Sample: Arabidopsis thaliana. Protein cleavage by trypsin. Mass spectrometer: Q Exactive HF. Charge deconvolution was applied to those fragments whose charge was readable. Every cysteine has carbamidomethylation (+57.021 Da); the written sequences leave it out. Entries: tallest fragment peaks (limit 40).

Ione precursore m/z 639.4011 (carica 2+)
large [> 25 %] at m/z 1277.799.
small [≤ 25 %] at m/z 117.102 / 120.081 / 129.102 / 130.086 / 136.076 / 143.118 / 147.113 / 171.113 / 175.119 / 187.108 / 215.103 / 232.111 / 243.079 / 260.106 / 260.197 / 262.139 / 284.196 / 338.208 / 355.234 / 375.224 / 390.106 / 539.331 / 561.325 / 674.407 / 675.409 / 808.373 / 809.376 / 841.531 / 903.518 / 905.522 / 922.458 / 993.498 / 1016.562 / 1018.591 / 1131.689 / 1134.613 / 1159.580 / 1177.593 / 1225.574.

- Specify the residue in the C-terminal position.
  Lysine (K)

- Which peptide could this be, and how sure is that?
  [-17.0265]-QLLVSRPQLLK
How sure: very strong

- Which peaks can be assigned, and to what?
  [(147.113, "y1"), (260.197, "y2"), (841.531, "y7"), (338.208, "b3"), (905.522, "b8"), (1131.689, "b10"), (129.102, "y1-H2O"), (130.086, "y1-NH3"), (1277.799, "parent")]

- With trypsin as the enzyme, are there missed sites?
  None.